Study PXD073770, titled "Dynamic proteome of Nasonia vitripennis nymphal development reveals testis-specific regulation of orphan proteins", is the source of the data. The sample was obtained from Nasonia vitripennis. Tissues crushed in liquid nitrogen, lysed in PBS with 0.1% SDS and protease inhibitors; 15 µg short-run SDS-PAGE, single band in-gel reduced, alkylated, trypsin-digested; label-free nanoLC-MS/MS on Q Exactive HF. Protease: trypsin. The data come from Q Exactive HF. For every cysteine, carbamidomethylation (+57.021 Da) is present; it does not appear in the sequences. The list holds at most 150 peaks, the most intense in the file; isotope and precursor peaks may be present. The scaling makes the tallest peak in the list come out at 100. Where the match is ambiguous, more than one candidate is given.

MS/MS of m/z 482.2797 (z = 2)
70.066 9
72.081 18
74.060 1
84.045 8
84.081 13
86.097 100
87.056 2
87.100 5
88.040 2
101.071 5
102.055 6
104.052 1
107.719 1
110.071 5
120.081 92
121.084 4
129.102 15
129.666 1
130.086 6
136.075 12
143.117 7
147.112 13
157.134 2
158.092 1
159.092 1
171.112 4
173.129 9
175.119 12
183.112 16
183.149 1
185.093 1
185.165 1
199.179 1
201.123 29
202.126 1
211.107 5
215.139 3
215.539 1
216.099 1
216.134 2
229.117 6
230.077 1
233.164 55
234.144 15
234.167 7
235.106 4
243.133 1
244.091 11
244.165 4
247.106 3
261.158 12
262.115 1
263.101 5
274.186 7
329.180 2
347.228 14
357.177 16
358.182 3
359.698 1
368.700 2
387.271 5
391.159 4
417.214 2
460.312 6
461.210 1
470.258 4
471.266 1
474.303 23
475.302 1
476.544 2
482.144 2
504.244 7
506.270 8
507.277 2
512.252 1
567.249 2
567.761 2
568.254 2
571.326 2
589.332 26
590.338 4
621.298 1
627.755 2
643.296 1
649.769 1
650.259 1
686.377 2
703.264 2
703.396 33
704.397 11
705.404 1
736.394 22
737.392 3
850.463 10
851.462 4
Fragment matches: y1 +K at 147.112; y2 +S at 234.144; y3 +I at 347.228; y4 +I at 460.312; y6 +NE at 703.396; y7 +F at 850.463; b2 +LF at 261.158; b4 +NE at 504.244; y1-H2O at 129.102; y1-NH3 at 130.086; y2-H2O at 216.134; y6-NH3 at 686.377; a2 at 233.164; int. IS-CO at 173.129; int. IS-H2O at 183.112; int. IS at 201.123; int. EI-CO at 215.139; int. NE-CO at 216.099; int. EI at 243.133; int. NE at 244.091; int. FN at 262.115; int. NEI at 357.177; int. FNE at 391.159; int. NEII at 470.258; immonium E-H2O at 84.045; immonium K-NH3 at 84.081; immonium L/I at 86.097; immonium N at 87.056; immonium E at 102.055; immonium F at 120.081; immonium L/I M+1 at 87.100; immonium F M+1 at 121.084; int. IS M+1 at 202.126; a2 M+1 at 234.167; int. NEI M+1 at 358.182; y6 M+1 at 704.397; y6 M+2 at 705.404; y7 M+1 at 851.462
Best match: LFNEIISK (0.99)
Mods: none | Calculated monoisotopic mass: 962.5437 Da | Intensity explained: 69% | Cleavages seen: 6 of 7 | Residues the ladder does not order: N3-E4
Likely interfering peptide: EVFDSIVR (2+), giving y1 at 175.119; b2 at 229.117; y2 at 274.186; y3 at 387.271; y4 at 474.303; y5 at 589.332; y6 at 736.394